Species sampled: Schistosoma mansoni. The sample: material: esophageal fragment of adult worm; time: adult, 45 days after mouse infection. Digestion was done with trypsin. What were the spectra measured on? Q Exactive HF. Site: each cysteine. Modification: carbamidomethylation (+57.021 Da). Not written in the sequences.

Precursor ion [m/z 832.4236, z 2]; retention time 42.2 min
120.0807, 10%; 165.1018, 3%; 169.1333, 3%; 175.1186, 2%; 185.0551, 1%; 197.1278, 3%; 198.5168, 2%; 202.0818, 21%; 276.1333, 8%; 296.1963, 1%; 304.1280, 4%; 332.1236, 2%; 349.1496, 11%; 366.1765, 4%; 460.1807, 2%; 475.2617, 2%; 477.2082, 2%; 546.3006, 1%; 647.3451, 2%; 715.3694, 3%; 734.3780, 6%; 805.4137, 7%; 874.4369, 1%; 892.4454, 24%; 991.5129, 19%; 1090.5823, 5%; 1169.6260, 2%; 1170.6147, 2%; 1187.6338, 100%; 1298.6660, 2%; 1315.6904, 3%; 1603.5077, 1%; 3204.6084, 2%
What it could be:
1) SNFQPVVSASTANVSR	99%
Modifications: none | Molecular formula: C70H114N22O25 | Calculated monoisotopic mass: 1662.8325 Da | Explained intensity: 93% | Cleavages seen: 12 of 15 | Protein's organism: Schistosoma mansoni | Residues whose order the peaks leave open: S1-N2, N13-S15
Assigned peaks:
120.08 → imm. F
169.13 → int. PV-CO
175.12 → y_1
185.06 → b_2-NH3
197.13 → int. PV
202.08 → b_2
276.13 → int. FQ
296.20 → int. PVV
332.12 → b_3-NH3
349.15 → b_3
460.18 → b_4-NH3
475.26 → y_4
477.21 → b_4
546.30 → y_5
647.35 → y_6
734.38 → y_7
805.41 → y_8
874.44 → y_9-H2O
892.45 → y_9
991.51 → y_10
1090.58 → y_11
1169.63 → y_12-H2O
1170.61 → y_12-NH3
1187.63 → y_12
1298.67 → y_13-NH3
1315.69 → y_13